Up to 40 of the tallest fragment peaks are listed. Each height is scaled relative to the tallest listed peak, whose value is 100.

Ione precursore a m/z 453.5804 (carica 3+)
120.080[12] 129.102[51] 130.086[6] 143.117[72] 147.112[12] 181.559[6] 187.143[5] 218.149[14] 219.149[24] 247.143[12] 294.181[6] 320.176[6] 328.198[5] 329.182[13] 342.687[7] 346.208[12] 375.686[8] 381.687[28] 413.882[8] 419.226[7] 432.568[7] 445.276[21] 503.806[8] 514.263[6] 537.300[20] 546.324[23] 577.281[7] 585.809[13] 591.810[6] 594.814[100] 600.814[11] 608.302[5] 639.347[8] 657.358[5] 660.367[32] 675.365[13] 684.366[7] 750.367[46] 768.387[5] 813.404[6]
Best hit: (cam)-LDRLEETVQAK
Confidence in the match: 80%
Other candidates: none
Observed mass: 1357.719 Da
Annotation: {"147.112": "y1", "218.149": "y2", "346.208": "y3", "445.276": "y4", "546.324": "y5", "675.365": "y6", "537.300": "y9^2", "594.814": "y10^2", "684.366": "b5", "342.687": "b5^2", "813.404": "b6", "129.102": "y1-H2O", "130.086": "y1-NH3", "328.198": "y3-H2O", "329.182": "y3-NH3", "657.358": "y6-H2O", "585.809": "y10-H2O^2", "143.117": "a1", "514.263": "int DRLE"}

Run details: Species of origin: Mus musculus. The sample: strain: immortalized bone-marrow-derived macrophages (iBMDM); material: cells; genotype: wild type; treatment: Pam3CSK4 priming then transfected Kdo2-lipid A (double stimulation); time: 6 h priming then 24 h transfection. Proteolysis: trypsin. Mass spectrometer: LTQ Orbitrap Elite. Fragmentation method: HCD.